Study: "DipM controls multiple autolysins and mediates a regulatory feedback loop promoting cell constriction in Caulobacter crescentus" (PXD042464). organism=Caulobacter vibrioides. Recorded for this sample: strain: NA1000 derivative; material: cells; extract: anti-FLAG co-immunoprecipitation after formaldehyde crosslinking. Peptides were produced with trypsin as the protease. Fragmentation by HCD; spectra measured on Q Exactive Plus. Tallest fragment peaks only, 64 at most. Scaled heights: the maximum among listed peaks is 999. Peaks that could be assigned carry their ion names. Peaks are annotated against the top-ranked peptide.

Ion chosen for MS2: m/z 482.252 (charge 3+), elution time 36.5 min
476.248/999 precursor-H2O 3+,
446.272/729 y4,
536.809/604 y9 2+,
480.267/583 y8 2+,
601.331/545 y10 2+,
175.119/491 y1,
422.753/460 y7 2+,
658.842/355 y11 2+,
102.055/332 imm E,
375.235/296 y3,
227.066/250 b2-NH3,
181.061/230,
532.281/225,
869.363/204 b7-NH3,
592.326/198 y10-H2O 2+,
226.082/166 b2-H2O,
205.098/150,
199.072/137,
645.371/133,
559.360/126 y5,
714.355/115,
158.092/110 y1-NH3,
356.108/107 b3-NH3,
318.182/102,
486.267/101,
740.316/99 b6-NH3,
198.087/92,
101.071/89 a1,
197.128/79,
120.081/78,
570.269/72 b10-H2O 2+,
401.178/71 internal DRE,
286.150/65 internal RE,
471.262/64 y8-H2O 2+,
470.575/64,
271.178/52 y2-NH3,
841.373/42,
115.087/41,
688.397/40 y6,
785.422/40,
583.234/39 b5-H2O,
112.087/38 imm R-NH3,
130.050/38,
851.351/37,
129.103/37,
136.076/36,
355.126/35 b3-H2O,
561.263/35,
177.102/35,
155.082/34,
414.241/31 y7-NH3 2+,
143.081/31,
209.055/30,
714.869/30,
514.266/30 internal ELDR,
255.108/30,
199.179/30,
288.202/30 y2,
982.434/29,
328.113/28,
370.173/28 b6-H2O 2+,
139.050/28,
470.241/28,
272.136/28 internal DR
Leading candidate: QDELDREIASLR
Posterior probability: 99%
Other contenders: none in contention
Modifications: none
Formula: C59H101N19O23
Protein's organism: Caulobacter vibrioides
Precursor neutral mass: 1443.734 Da
Order not fixed by the main ion series: none